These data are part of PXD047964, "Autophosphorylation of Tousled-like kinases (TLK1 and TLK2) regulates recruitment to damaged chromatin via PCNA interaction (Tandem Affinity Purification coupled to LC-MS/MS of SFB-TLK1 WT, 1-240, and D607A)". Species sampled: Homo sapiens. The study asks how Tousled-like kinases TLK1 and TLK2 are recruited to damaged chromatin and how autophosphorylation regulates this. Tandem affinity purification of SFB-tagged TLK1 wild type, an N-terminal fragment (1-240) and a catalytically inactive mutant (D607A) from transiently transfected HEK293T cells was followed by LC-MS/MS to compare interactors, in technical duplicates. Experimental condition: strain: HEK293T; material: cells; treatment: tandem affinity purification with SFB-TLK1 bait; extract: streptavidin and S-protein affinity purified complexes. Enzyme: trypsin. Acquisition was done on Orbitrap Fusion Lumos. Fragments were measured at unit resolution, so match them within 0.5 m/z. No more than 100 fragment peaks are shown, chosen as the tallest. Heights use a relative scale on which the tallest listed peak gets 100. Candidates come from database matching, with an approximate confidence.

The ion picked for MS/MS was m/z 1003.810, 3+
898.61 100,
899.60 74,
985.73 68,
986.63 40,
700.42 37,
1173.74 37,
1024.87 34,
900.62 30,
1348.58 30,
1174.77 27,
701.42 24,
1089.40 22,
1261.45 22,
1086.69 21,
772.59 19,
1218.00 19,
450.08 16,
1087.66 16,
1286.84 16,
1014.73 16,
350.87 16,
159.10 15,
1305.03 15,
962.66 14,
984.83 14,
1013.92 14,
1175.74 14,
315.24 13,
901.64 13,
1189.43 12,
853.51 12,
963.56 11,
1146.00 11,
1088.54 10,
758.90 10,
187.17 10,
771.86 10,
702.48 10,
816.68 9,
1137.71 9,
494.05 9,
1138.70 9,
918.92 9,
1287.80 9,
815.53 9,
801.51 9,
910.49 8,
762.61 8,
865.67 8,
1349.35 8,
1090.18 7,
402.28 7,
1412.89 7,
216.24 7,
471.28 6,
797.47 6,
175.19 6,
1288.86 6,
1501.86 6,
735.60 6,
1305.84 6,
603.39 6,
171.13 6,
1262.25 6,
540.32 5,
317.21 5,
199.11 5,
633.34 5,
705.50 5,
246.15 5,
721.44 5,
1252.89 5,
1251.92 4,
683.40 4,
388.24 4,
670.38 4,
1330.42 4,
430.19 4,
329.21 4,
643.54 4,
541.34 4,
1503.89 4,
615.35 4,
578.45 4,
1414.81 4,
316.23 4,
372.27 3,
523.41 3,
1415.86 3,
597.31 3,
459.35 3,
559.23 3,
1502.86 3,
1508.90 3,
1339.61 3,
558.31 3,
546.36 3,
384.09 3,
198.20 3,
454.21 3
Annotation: [(175.19, "y1 +R"), (246.15, "y2 +A"), (388.24, "y4 +AA"), (459.35, "y5 +A"), (546.36, "y6 +S"), (603.39, "y7 +G"), (700.42, "y8 +P"), (350.87, "y8(2+)"), (801.51, "y9 +T"), (898.61, "y10 +P"), (450.08, "y10(2+)"), (985.73, "y11 +S"), (1086.69, "y12 +T"), (1173.74, "y13 +S"), (1286.84, "y14 +L"), (1414.81, "y15 +Q"), (1501.86, "y16 +S"), (1013.92, "y21(2+)"), (1089.40, "y22(2+) +E[Cation:Na]"), (1146.00, "y23(2+) +L"), (1189.43, "y24(2+) +S"), (1218.00, "y25(2+) +G"), (1261.45, "y26(2+) +S"), (1305.03, "y27(2+) +S"), (1348.58, "y28(2+) +S"), (187.17, "b2 +SV"), (315.24, "b3 +Q"), (402.28, "b4 +S"), (633.34, "b7 +SSG"), (1508.90, "b15"), (918.92, "b18(2+) +SQL"), (962.66, "b19(2+) +S"), (471.28, "b5-H2O"), (558.31, "b6-H2O"), (615.35, "b7-H2O"), (815.53, "b9-H2O"), (853.51, "b17-H2O(2+)"), (899.60, "y10 iso1"), (986.63, "y11 iso1"), (1087.66, "y12 iso1"), (1174.77, "y13 iso1"), (1287.80, "y14 iso1"), (1415.86, "y15 iso1"), (1502.86, "y16 iso1")]
Candidate: SVQSSSGSLEGPPSWSQLSTSPTPGSAAAAR + a sodium ion in place of a proton (+21.982 Da) (site open) (prob. 0.90)
Species: Homo sapiens